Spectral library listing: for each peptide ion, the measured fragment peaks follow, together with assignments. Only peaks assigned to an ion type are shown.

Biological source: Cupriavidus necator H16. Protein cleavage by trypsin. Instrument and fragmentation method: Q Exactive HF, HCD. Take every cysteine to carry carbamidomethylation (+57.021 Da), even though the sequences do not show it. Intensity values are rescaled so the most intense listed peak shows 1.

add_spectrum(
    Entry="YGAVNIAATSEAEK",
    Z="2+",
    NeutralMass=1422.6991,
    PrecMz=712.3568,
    peaks={
    129.102: (0.031, "y1-H2O"),
    136.076: (0.211, "imm Y"),
    143.118: (0.079, "AV-CO internal"),
    147.113: (0.061, "y1"),
    171.113: (0.021, "AV internal"),
    193.097: (0.034, "a2"),
    200.139: (0.058, "NI-CO internal"),
    214.119: (0.095, "VN internal"),
    221.092: (0.485, "b2"),
    228.134: (0.076, "NI internal"),
    258.145: (0.025, "y2-H2O"),
    276.156: (0.043, "y2"),
    285.156: (0.062, "AVN internal"),
    292.129: (0.808, "b3"),
    327.203: (0.026, "VNI internal"),
    342.178: (0.044, "GAVN internal"),
    347.193: (0.102, "y3"),
    363.203: (0.232, "a4"),
    370.209: (0.022, "NIAA internal"),
    391.197: (0.089, "b4"),
    476.236: (0.046, "y4"),
    488.215: (0.177, "b5-NH3"),
    505.240: (0.064, "b5"),
    563.268: (0.103, "y5"),
    590.333: (0.041, "a6"),
    601.298: (0.055, "b6-NH3"),
    618.324: (0.073, "b6"),
    664.315: (0.187, "y6"),
    735.352: (0.342, "y7"),
    788.381: (0.039, "y8-H2O"),
    806.390: (1.000, "y8"),
    919.474: (0.298, "y9"),
    1015.504: (0.021, "y10-H2O"),
    1016.496: (0.042, "y10-NH3"),
    1033.516: (0.668, "y10"),
    1132.586: (0.153, "y11"),
    1203.627: (0.033, "y12"),
    1260.641: (0.062, "y13")
}
)
P(correct): 99%

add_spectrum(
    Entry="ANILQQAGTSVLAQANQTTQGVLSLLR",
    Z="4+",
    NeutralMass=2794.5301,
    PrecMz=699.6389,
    peaks={
    200.103: (0.187, "QA internal"),
    212.103: (0.056, "QT-H2O internal"),
    230.114: (0.083, "QT internal"),
    243.109: (0.083, "NQ internal"),
    257.124: (0.045, "QQ internal"),
    271.139: (0.054, "AQA internal"),
    271.176: (0.114, "a3"),
    288.203: (0.117, "y2"),
    299.171: (0.475, "b3"),
    313.187: (0.083, "LAQ internal"),
    314.146: (0.099, "QAN internal"),
    370.208: (0.064, "LQQ internal"),
    385.182: (0.045, "QQAG internal"),
    401.287: (0.154, "y3"),
    412.255: (0.202, "b4"),
    415.193: (0.049, "ANQT internal"),
    434.274: (0.078, "y8-H2O++"),
    488.319: (0.593, "y4"),
    540.314: (0.135, "b5"),
    601.403: (0.876, "y5"),
    651.348: (0.055, "b6-NH3"),
    668.377: (0.126, "b6"),
    722.380: (0.072, "b7-NH3"),
    739.411: (0.150, "b7"),
    755.921: (0.107, "y14-H2O++"),
    757.493: (1.000, "y7"),
    796.432: (0.075, "b8"),
    868.524: (0.096, "y8-NH3"),
    879.474: (0.050, "b9-H2O"),
    885.552: (0.607, "y8"),
    897.476: (0.108, "b9"),
    966.501: (0.208, "b10-H2O"),
    984.511: (0.121, "b10"),
    986.600: (0.491, "y9"),
    1065.569: (0.195, "b11-H2O"),
    1070.624: (0.047, "y10-NH3"),
    1083.579: (0.093, "b11"),
    1087.647: (0.361, "y10"),
    1198.686: (0.050, "y11-NH3"),
    1215.704: (0.118, "y11"),
    1329.747: (0.142, "y12"),
    1400.790: (0.096, "y13")
}
)
P(correct): 99%